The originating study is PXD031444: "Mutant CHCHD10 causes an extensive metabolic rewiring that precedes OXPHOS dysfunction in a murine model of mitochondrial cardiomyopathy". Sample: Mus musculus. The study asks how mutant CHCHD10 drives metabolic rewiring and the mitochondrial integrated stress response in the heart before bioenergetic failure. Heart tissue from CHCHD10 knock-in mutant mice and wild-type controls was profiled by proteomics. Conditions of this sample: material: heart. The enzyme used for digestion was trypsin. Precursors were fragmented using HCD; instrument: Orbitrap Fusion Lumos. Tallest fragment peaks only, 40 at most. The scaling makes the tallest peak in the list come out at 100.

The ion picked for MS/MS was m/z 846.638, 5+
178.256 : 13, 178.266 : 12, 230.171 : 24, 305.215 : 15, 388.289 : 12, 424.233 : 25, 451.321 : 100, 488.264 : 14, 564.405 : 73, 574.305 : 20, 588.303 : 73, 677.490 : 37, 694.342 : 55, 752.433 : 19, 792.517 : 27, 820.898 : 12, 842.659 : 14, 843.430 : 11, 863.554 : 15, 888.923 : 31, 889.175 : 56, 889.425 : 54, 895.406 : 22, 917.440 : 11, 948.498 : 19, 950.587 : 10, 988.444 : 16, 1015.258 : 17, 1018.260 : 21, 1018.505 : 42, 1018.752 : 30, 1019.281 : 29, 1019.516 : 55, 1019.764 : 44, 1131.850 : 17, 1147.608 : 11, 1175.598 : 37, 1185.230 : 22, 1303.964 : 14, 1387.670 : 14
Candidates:
  [+304.2071]-QREEQAEPDGTEDADK[+304.2071]SAYLMGLNSADLLK[+304.2071] and a sodium ion in place of a proton (+21.982 Da), position not fixed by the fragments 40%
Measured neutral mass: 4228.154 Da
Marked peaks: tag ion at 305.215 | b4++ at 424.233 | y1 at 451.321 | b5++ at 488.264 | y2 at 564.405 | b7++ at 588.303 | y3 at 677.490 | b9++ at 694.342 | y4 at 792.517 | y5 at 863.554 | b13++ at 895.406 | y6 at 950.587 | a7 at 1147.608 | b7 at 1175.598 | b9 at 1387.670